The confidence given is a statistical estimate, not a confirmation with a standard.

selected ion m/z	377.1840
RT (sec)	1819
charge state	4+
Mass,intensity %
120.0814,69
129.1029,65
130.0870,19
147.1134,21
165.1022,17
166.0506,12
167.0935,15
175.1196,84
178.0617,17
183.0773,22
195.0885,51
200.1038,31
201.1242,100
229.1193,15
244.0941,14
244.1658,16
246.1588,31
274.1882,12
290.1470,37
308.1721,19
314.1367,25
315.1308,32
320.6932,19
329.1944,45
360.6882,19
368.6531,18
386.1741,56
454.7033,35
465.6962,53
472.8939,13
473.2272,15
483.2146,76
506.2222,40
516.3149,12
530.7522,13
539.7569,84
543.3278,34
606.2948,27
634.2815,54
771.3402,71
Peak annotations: 175.1196 [y1 +R] | 290.1470 [y2 +D] | 506.2222 [y4 +SE] | 634.2815 [y5 +Q] | 771.3402 [y6 +H] | 386.1741 [y6 2+] | 454.7033 [y7 2+ +H] | 483.2146 [y8 2+ +G] | 539.7569 [y9 2+ +I] | 200.1038 [b2 +AQ] | 315.1308 [b3 +D] | 530.7522 [y9-H2O 2+] | 183.0773 [b2-NH3] | 167.0935 [GH-CO internal] | 195.0885 [GH internal] | 201.1242 [DI-CO internal] | 229.1193 [DI internal] | 244.0941 [QD internal] | 308.1721 [IGH internal]
Sequence: AQDIIGHHQSEDR
Match probability: 0.99
Precursor error: +3.3 ppm; Share of listed intensity explained: 60%; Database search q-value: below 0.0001; Organism: Homo sapiens; Neutral mass: 1504.707 Da; Order not shown by the fragments: A1-Q2, S10-E11

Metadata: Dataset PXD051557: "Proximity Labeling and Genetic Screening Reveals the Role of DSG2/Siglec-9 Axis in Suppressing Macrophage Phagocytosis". Taxon: Homo sapiens. Recorded for this sample: strain: A375 melanoma cell line; material: cells; extract: streptavidin enrichment of biotinylated proteins. Proteolysis was carried out with trypsin. Instrument and fragmentation method: Q Exactive, HCD.